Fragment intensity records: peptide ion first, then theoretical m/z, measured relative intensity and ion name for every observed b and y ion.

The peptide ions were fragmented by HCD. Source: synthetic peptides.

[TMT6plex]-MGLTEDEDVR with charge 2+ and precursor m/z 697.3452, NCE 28
[
274.187 = 100 [y2]
1120.503 = 61 [b8]
876.433 = 14 [b6]
518.257 = 12 [y4]
175.119 = 6 [y1]
361.211 = 5 [b1]
761.406 = 5 [b5]
531.316 = 4 [b3]
1033.480 = 4 [y9]
389.214 = 3 [y3]
633.284 = 3 [y5]
1005.476 = 3 [b7]
1219.571 = 3 [b9]
632.364 = 2 [b4]
863.374 = 2 [y7]
418.232 = 1 [b2]
]

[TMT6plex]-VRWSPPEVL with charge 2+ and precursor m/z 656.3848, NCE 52
[
329.239 = 100 [b1]
485.340 = 81 [b2]
428.256 = 54 [b5^2]
379.729 = 44 [b4^2]
132.102 = 31 [y1]
476.782 = 31 [b6^2]
231.170 = 23 [y2]
554.318 = 21 [y5]
758.451 = 17 [b4]
457.266 = 15 [y4]
671.419 = 15 [b3]
541.303 = 10 [b7^2]
1081.599 = 6 [b7]
]

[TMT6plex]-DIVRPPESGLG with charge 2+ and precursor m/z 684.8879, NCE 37
[
812.426 = 100 [y8]
557.350 = 86 [b3]
458.281 = 72 [b2]
345.197 = 69 [b1]
1024.579 = 36 [y10]
911.495 = 23 [y9]
656.325 = 9 [y7]
406.717 = 3 [y8^2]
456.251 = 2 [y9^2]
559.272 = 1 [y6]
]

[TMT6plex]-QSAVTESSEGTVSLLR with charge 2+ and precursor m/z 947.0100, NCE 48
[
175.119 = 100 [y1]
516.298 = 95 [b3]
358.229 = 92 [b1]
445.261 = 90 [b2]
615.366 = 57 [b4]
716.414 = 21 [b5]
587.388 = 19 [y5]
745.457 = 18 [y7]
845.457 = 17 [b6]
288.203 = 13 [y2]
401.287 = 11 [y3]
932.489 = 6 [b7]
1048.563 = 6 [y10]
961.531 = 4 [y9]
688.435 = 3 [y6]
874.499 = 3 [y8]
1019.521 = 3 [b8]
1278.654 = 3 [y12]
]

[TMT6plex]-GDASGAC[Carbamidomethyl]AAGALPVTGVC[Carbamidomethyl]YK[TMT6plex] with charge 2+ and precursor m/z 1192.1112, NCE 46
[
402.219 = 100 [b2]
617.309 = 42 [b5]
688.346 = 35 [b6]
848.377 = 33 [b7]
473.256 = 28 [b3]
560.288 = 28 [b4]
376.276 = 27 [y1]
919.414 = 21 [b8]
1047.473 = 20 [b10]
539.339 = 17 [y2]
990.451 = 16 [b9]
699.370 = 14 [y3]
287.192 = 13 [b1]
1118.510 = 12 [b11]
855.460 = 5 [y5]
956.507 = 5 [y6]
798.438 = 3 [y4]
]

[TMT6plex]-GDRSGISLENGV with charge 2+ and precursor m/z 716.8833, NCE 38
[
572.812 = 100 [b9^2]
629.833 = 73 [b10^2]
658.344 = 45 [b11^2]
451.748 = 40 [b7^2]
508.290 = 27 [b8^2]
402.219 = 25 [b2]
1031.548 = 15 [y10]
1144.616 = 15 [b9]
175.108 = 12 [y2]
902.489 = 12 [b7]
289.151 = 10 [y3]
558.320 = 8 [b3]
1015.573 = 8 [b8]
118.086 = 5 [y1]
408.232 = 5 [b6^2]
815.457 = 5 [b6]
287.192 = 2 [b1]
]

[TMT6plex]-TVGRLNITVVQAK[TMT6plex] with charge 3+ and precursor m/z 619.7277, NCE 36
[
376.276 = 100 [y1]
447.313 = 82 [y2]
575.371 = 76 [y3]
592.372 = 65 [b9^2]
674.440 = 65 [y4]
542.837 = 47 [b8^2]
641.906 = 41 [b10^2]
705.935 = 35 [b11^2]
773.508 = 29 [y5]
874.556 = 24 [y6]
322.208 = 18 [b4^2]
331.218 = 18 [b1]
741.454 = 18 [b12^2]
435.772 = 12 [b6^2]
492.314 = 12 [b7^2]
714.448 = 12 [y11^2]
763.983 = 12 [y12^2]
387.258 = 6 [y5^2]
1084.668 = 6 [b8]
1183.736 = 6 [b9]
]

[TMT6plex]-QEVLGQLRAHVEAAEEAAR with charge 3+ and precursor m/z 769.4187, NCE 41
[
175.119 = 100 [y1]
487.271 = 60 [b2]
586.340 = 38 [b3]
358.229 = 35 [b1]
317.193 = 25 [y3]
681.396 = 23 [b10^2]
699.424 = 20 [b4]
446.236 = 19 [y4]
717.353 = 19 [y7]
846.395 = 17 [y8]
756.445 = 16 [b5]
884.504 = 16 [b6]
945.464 = 15 [y9]
795.452 = 11 [b12^2]
1153.560 = 10 [y11]
577.348 = 9 [b8^2]
646.315 = 9 [y6]
246.156 = 8 [y2]
1082.522 = 8 [y10]
830.970 = 6 [b13^2]
612.867 = 5 [b9^2]
997.588 = 5 [b7]
866.489 = 3 [b14^2]
910.492 = 3 [y17^2]
730.930 = 2 [b11^2]
]